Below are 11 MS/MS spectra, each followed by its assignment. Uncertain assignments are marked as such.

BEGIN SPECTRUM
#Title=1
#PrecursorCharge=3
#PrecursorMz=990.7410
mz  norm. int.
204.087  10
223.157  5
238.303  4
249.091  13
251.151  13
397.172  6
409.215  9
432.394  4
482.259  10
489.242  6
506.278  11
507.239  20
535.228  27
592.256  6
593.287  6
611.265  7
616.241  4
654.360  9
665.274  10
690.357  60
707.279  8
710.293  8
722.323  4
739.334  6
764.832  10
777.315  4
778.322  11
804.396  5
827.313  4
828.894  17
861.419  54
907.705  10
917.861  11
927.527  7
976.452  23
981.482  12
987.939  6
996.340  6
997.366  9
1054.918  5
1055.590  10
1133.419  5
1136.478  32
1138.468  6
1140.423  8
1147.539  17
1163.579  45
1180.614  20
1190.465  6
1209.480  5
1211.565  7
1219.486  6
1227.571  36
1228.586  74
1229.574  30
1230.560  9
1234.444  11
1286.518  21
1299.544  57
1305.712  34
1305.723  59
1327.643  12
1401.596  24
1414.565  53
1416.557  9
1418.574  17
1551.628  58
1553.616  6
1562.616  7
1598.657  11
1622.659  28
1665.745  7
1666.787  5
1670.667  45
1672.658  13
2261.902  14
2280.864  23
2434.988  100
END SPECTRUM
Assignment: YSFHGDC[Carbamidomethyl]EHTLAHDYC[Carbamidomethyl]DGNPSPSFR as its M+1 isotope (secure)
Calculated monoisotopic mass: 2968.1929 Da
Cleavages seen: 18 of 24
Order not fixed by the main ion series: Y1-F3, C7-E8, P20-S21, S23-R25
Assigned peaks:
409.215	y3 +SFR
506.278	y4 +P
690.357	y6 +PS
804.396	y7 +N
861.419	y8 +G
976.452	y9 +D
1136.478	y10 +C[Carbamidomethyl]
1299.544	y11 +Y
1414.565	y12 +D
1551.628	y13 +H
1622.659	y14 +A
2434.988	y21
1286.518	y22^2 +H
535.228	b4
592.256	b5 +G
707.279	b6 +D
996.340	b8 +C[Carbamidomethyl]E
1133.419	b9 +H
1234.444	b10 +T
1418.574	b12 +LA
778.322	b13^2 +H
1670.667	b14 +D
997.366	b16^2 +YC[Carbamidomethyl]
1140.423	b19^2 +DGN
489.242	y4-17
1209.480	y21-17^2
665.274	b11-18^2

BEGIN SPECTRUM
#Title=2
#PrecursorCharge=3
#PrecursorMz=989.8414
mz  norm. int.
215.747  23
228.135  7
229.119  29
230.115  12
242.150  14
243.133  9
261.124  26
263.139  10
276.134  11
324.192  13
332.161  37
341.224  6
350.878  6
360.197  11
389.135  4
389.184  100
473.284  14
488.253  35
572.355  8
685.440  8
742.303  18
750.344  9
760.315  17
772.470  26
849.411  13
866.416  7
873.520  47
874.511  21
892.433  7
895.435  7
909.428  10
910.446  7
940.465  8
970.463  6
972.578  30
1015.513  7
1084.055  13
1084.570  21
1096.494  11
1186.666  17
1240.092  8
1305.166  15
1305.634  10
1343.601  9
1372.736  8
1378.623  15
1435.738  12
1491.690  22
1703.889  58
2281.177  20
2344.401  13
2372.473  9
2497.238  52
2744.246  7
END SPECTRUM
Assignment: EVLQSENPTQHPAYWDVVTSLVLQGR as its M+1 isotope (secure)
Calculated monoisotopic mass: 2965.4934 Da
Cleavages seen: 14 of 25
Order not fixed by the main ion series: E1-V2, L3-Q4, S5-E6, P8-H11, P12-Y14, D16-V17, Q24-R26
Assigned peaks:
360.197	y3 +QGR
473.284	y4 +L
572.355	y5 +V
685.440	y6 +L
772.470	y7 +S
873.520	y8 +T
972.578	y9 +V
1186.666	y11 +DV
1372.736	y12 +W
1703.889	y15 +PAY
1084.055	y19^2
2281.177	y20 +N
2497.238	y22 +SE
229.119	b2 +EV
324.192	b3-18
1343.601	b12-17
332.161	int. PAY

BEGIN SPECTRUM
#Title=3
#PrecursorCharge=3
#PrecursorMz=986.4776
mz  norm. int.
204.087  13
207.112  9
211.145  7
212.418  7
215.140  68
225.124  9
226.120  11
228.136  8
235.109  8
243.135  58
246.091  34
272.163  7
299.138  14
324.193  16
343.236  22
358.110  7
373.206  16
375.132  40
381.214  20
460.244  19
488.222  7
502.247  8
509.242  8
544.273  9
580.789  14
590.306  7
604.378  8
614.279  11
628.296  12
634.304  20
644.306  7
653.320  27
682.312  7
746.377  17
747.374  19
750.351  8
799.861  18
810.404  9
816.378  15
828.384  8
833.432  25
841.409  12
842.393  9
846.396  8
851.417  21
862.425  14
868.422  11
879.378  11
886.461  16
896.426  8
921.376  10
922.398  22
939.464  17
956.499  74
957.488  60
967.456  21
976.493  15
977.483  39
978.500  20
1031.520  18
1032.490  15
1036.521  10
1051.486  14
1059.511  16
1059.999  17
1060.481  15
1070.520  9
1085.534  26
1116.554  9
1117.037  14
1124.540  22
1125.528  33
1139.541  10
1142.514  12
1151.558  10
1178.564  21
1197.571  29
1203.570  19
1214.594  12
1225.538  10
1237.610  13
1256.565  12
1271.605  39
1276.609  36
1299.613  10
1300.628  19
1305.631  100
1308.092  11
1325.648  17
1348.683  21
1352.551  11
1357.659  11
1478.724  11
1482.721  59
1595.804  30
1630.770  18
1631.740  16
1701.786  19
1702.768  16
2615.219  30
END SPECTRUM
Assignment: ELVGYYIESSIAGSNTWEPC[Carbamidomethyl]NNKPVK as its M+2 isotope (favoured); ELVGYYIESSIAGSN[Deamidated]TWEPC[Carbamidomethyl]NNKPVK as its M+1 isotope (outside chance)
A deamidated peptide is hard to tell from a heavier isotope of the unmodified one.
Assigned peaks (first sequence):
343.236	y3 +PVK
956.499	y8
1085.534	y9 +E
1271.605	y10 +W
1630.770	y14
1701.786	y15 +A
851.417	y15^2
1059.511	y19^2
1197.571	y21^2 +YI
243.135	b2 +EL
1325.648	b12
939.464	y8-17
842.393	y15-18^2
225.124	b2-18
324.193	b3-18
381.214	b4-18
544.273	b5-18
215.140	a2
272.163	int. SIA

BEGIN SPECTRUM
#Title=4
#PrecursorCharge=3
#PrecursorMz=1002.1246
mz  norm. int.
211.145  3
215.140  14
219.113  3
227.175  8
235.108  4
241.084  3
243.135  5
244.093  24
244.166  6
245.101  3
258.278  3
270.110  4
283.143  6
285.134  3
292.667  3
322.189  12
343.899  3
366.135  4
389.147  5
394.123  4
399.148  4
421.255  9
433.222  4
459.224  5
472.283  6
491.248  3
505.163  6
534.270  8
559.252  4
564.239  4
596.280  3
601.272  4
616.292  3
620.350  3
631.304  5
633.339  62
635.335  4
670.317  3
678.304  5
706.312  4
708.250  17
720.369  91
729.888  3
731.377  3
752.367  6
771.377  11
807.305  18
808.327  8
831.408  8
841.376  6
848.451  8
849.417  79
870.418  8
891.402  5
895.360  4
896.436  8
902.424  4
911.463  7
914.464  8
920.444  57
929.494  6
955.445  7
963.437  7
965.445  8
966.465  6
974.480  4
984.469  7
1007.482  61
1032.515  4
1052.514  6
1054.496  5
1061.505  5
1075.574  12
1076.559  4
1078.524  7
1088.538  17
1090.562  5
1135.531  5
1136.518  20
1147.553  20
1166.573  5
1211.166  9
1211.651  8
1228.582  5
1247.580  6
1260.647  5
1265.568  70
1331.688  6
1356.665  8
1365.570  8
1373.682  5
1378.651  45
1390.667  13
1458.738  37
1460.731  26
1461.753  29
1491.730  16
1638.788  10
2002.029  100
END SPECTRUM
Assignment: DQYDDAVSSGQQAFLLEESAESPDVFR as its M+1 isotope (secure)
Calculated monoisotopic mass: 3002.3418 Da
Cleavages seen: 15 of 26
Order not fixed by the main ion series: D1-Q2, Y3-A6, S8-A13, P23-D24, F26-R27
Assigned peaks:
322.189	y2 +FR
421.255	y3 +V
633.339	y5 +PD
720.369	y6 +S
849.417	y7 +E
920.444	y8 +A
1007.482	y9 +S
1136.518	y10 +E
1265.568	y11 +E
1378.651	y12 +L
1491.730	y13 +L
1638.788	y14 +F
244.093	b2 +DQ
708.250	b6
807.305	b7 +V
1365.570	b13
831.408	y7-18
902.424	y8-18
974.480	y17-18^2
389.147	b3-18
505.163	b4-17
215.140	int. LE-28
219.113	int. AF
227.175	int. LL
243.135	int. LE
394.123	int. YDD
459.224	int. PDVF

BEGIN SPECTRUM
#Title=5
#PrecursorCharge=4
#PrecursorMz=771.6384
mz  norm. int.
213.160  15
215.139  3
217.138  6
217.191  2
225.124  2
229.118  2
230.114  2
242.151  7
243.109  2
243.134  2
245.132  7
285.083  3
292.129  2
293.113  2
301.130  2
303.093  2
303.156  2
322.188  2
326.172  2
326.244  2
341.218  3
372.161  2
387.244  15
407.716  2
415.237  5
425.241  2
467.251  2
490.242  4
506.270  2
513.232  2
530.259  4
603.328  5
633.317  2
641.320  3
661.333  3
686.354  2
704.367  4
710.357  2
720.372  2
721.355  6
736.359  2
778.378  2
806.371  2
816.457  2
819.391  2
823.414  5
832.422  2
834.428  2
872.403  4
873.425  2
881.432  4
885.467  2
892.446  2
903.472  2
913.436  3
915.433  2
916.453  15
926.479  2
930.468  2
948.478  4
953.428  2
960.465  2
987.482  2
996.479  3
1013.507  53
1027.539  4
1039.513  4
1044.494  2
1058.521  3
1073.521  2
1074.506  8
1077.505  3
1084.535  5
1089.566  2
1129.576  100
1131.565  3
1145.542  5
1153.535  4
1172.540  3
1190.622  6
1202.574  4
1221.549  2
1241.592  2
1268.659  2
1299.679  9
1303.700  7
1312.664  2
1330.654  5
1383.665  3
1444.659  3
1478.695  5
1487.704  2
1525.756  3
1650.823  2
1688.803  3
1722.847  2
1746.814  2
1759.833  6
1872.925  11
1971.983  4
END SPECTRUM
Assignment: VIITEAGNQPNSHPIQWNAPPSAHITQY (probable)
Calculated monoisotopic mass: 3082.5261 Da
Mass error: -0.5 ppm
Cleavages seen: 10 of 27
Order not fixed by the main ion series: V1-I2, T4-Q9, P10-S12, P14-N18, S22-A23, H24-Y28
Assigned peaks:
661.333	y5
819.391	y7 +SA
916.453	y8 +P
1013.507	y9 +P
1084.535	y10 +A
1722.847	y15
930.468	y16^2 +H
213.160	b2 +VI
326.244	b3 +I
926.479	b9
292.129	y2-18
293.113	y2-17
506.270	y4-18
996.479	y9-17
721.355	b14-17^2
243.109	int. AGN
322.188	int. AHI
490.242	int. PPSAH
603.328	int. PPSAHI

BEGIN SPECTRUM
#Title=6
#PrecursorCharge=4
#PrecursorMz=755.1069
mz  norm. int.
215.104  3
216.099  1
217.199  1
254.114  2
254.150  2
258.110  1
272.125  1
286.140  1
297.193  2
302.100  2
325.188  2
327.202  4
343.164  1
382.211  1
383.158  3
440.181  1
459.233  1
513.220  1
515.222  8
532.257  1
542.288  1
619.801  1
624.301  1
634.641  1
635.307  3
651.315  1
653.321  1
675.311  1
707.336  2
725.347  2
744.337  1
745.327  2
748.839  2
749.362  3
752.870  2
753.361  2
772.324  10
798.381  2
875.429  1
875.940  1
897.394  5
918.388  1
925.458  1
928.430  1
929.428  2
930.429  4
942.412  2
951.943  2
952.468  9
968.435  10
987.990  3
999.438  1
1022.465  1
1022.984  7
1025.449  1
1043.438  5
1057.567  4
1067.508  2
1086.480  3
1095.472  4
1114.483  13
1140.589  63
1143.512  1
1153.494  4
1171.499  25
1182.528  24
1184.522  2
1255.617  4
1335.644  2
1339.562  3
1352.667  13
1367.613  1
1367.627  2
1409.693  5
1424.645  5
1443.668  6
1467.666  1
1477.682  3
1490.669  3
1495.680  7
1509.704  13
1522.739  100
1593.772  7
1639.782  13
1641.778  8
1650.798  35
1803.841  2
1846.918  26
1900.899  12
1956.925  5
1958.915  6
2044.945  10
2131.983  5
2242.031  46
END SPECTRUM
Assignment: unidentified

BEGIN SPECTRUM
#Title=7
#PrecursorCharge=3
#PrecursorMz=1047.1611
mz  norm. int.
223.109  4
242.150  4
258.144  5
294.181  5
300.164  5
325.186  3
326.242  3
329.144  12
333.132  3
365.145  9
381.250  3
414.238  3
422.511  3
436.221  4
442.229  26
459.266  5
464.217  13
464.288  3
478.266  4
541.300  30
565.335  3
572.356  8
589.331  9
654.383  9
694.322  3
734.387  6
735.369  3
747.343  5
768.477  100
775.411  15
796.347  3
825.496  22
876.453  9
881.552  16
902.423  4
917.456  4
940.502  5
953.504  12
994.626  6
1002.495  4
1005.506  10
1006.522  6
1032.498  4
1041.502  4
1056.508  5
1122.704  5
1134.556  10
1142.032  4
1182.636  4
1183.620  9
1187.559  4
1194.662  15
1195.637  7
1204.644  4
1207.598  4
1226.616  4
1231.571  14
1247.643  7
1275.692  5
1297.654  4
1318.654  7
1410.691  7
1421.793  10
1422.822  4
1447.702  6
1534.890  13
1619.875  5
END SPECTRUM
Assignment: SYNVVSNPYTWFTMEALEETWSNLQK as its M+2 isotope (probable)
Calculated monoisotopic mass: 3136.4488 Da
Cleavages seen: 11 of 25
Order not fixed by the main ion series: S1-N3, V5-N7, P8-M14, S22-K26
Assigned peaks:
589.331	y5
775.411	y6 +W
876.453	y7 +T
1005.506	y8 +E
1134.556	y9 +E
1247.643	y10 +L
1318.654	y11 +A
1447.702	y12 +E
1187.559	y19^2
365.145	b3 +SYN
464.217	b4 +V
258.144	y2-17
747.343	b7-17
223.109	a2
436.221	a4

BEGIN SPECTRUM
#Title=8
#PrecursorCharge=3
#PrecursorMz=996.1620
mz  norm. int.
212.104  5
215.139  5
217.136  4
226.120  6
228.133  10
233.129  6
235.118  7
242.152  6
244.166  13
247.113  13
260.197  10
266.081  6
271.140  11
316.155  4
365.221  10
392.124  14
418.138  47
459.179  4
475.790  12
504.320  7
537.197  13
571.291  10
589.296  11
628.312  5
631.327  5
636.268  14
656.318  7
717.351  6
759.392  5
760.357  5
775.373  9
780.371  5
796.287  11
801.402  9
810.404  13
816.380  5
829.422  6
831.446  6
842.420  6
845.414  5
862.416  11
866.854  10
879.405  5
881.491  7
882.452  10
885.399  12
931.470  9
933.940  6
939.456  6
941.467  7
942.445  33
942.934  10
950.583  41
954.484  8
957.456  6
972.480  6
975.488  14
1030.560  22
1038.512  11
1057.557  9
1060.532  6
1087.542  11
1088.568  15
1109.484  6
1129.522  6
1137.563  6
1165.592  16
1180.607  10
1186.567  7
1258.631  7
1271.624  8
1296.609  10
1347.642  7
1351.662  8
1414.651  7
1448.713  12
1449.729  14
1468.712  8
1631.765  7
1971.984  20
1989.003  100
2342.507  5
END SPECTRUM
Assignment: GNVLSWGVTQLSLYGGVQLQ[Deamidated]GEQVC[Carbamidomethyl]HR (uncertain); GNVLSWGVTQLSLYGGVQ[Deamidated]LQGEQVC[Carbamidomethyl]HR (outside chance)
The site of the modification is ambiguous.
Assigned peaks (first sequence):
885.399	y7
1468.712	y13
1631.765	y14 +Y
816.380	y14^2
1087.542	y19^2
1165.592	y21^2 +GV
1258.631	y22^2 +W
271.140	b3 +GNV

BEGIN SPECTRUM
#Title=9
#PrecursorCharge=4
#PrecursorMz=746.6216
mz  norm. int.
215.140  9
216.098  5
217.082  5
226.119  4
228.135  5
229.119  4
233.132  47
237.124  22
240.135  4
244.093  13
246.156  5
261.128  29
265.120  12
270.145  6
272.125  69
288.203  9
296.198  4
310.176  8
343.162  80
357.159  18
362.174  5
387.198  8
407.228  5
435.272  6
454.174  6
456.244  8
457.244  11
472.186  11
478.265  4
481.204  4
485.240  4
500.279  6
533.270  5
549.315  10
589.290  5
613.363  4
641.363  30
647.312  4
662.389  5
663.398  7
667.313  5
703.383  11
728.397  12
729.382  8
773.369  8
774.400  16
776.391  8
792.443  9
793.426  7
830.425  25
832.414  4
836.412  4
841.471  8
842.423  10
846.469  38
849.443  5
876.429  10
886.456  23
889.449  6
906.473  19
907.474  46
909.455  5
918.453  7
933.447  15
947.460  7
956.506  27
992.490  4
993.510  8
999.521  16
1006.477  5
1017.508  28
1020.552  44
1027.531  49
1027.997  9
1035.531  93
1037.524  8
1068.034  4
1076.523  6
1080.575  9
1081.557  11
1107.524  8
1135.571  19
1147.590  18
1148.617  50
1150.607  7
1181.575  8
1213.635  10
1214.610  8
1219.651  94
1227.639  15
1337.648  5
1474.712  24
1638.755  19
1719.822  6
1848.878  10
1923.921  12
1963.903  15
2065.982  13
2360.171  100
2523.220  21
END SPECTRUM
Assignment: M[Oxidation]LTVYPQTK[Carbamidomethyl]TYFSHWADLSPGSGPVK (favoured); M[Oxidation]LTVYPQTKTYFSH[Carbamidomethyl]WADLSPGSGPVK (outside chance)
The site of the modification is ambiguous.
Assigned peaks (first sequence):
641.363	y7
728.397	y8 +S
841.471	y9 +L
956.506	y10 +D
1027.531	y11 +A
1213.635	y12 +W
1848.878	y17
1017.508	y18^2 +K[Carbamidomethyl]
1068.034	y19^2 +T
2360.171	y21 +PQ
2523.220	y22 +Y
261.128	b2 +M[Oxidation]L
362.174	b3 +T
1135.571	b9
933.447	b8-17
233.132	a2
776.391	int. PQTK[Carbamidomethyl]TY

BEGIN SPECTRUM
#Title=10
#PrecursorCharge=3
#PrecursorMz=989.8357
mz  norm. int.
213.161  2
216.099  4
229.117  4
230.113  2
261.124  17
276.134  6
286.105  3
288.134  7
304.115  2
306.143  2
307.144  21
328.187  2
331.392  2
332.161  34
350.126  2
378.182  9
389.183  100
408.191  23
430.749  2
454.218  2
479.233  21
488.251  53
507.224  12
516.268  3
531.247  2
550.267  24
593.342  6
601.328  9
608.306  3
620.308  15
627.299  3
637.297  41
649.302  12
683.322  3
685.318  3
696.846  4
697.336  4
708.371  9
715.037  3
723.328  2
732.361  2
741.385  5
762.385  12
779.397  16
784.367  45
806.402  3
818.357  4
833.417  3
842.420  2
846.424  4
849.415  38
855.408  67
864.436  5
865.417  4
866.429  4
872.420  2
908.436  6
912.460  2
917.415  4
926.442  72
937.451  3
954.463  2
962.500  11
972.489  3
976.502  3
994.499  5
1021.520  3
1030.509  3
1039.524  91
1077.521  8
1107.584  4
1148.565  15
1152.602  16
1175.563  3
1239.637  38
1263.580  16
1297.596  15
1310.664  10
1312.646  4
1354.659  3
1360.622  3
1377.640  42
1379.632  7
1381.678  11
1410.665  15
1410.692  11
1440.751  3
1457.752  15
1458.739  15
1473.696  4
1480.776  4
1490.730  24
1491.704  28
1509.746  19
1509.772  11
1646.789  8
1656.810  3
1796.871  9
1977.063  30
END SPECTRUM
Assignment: GLHTAIDASQSTDLVFASILAAFSAATC[Carbamidomethyl]K as its M+1 isotope (secure)
Calculated monoisotopic mass: 2965.4855 Da
Cleavages seen: 20 of 28
Order not fixed by the main ion series: G1-I6, S11-D13, C28-K29
Assigned peaks:
307.144	y2 +C[Carbamidomethyl]K
408.191	y3 +T
479.233	y4 +A
550.267	y5 +A
637.297	y6 +S
784.367	y7 +F
855.408	y8 +A
926.442	y9 +A
1039.524	y10 +L
1152.602	y11 +I
1239.637	y12 +S
1310.664	y13 +A
1457.752	y14 +F
593.342	b6
708.371	b7 +D
779.397	b8 +A
866.429	b9 +S
994.499	b10 +Q
1297.596	b13 +STD
649.302	b13^2
1410.692	b14 +L
1509.746	b15 +V
1656.810	b16 +F
864.436	b17^2 +A
908.436	y9-18
1021.520	y10-18
976.502	b10-18
696.846	b14-18^2
697.336	b14-17^2
1796.871	b18-18
213.161	int. LV
216.099	int. SQ
229.117	int. ID
230.113	int. SAA
286.105	int. STD-18
288.134	int. FAS-18
304.115	int. STD
306.143	int. FAS
328.187	int. DLV

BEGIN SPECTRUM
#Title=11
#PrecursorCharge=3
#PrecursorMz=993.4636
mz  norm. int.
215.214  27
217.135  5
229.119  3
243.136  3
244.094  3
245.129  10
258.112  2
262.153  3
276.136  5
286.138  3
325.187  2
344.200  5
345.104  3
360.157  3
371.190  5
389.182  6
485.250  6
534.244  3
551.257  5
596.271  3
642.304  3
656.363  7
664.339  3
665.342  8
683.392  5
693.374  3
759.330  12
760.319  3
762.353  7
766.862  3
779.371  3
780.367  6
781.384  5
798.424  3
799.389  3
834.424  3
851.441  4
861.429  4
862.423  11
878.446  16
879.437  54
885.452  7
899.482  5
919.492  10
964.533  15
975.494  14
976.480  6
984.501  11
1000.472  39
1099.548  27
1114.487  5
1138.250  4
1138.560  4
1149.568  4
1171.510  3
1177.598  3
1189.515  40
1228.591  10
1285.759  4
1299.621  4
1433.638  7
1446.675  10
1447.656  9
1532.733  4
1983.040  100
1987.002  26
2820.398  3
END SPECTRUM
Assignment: HGQIC[Carbamidomethyl]YPFDAPFVFAEVN[Deamidated]SDVVFYR (secure)
Calculated monoisotopic mass: 2977.3745 Da
Mass error: -1.9 ppm
Cleavages seen: 13 of 24
Order not fixed by the main ion series: H1-C5, P7-A10, P11-F12, F23-R25
Assigned peaks:
485.250	y3 +FYR
683.392	y5 +VV
798.424	y6 +D
885.452	y7 +S
1000.472	y8 +N[Deamidated]
1099.548	y9 +V
1228.591	y10 +E
1299.621	y11 +A
1446.675	y12 +F
596.271	b5
759.330	b6 +Y
1189.515	b10
1433.638	b12 +PF
1532.733	b13 +V
766.862	b13^2
781.384	y6-17
1171.510	b10-18
344.200	int. PFV
360.157	int. PFD
534.244	int. IC[Carbamidomethyl]YP

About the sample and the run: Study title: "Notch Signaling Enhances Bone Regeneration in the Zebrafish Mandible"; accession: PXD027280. organism=Danio rerio. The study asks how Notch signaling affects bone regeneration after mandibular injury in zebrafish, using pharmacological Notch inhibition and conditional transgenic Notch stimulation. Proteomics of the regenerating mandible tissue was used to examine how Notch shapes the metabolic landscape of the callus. Proteins were subjected to digestion with trypsin. The peptides were measured on Q Exactive HF. Fragment peaks have been charge-reduced to 1+ wherever their charge could be determined.